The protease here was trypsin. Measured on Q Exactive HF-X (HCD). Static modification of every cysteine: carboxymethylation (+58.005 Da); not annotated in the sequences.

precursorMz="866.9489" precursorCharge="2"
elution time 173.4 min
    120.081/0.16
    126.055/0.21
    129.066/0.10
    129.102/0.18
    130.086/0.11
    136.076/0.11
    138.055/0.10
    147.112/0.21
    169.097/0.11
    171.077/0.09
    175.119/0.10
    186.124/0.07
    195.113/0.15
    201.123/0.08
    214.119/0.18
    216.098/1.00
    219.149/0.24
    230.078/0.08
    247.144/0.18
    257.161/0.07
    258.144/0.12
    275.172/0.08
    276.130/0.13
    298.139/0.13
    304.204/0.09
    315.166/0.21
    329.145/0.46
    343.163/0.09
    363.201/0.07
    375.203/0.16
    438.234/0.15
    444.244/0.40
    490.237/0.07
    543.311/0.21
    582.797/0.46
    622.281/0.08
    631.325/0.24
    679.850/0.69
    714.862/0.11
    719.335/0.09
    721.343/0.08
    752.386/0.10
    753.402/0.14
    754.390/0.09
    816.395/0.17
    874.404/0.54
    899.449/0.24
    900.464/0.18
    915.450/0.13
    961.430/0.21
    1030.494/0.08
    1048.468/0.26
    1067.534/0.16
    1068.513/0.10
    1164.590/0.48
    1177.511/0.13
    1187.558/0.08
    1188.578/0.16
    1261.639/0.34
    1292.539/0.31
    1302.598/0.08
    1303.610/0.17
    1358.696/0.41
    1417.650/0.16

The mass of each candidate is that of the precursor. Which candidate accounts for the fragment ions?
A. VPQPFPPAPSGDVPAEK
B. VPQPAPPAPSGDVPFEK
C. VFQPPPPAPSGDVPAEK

C (VFQPPPPAPSGDVPAEK).

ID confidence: 99%
Fragment ions:
m/z 147.11: y1
m/z 444.24: y4
m/z 543.31: y5
m/z 899.45: y9
m/z 1067.53: y11
m/z 1164.59: y12
m/z 582.80: y12++
m/z 1261.64: y13
m/z 631.33: y13++
m/z 1358.70: y14
m/z 679.85: y14++
m/z 247.14: b2
m/z 375.20: b3
m/z 129.10: y1-H2O
m/z 130.09: y1-NH3
m/z 258.14: y2-H2O
m/z 219.15: a2
m/z 298.14: internal-PAE
m/z 363.20: internal-PPPA
m/z 120.08: imm. F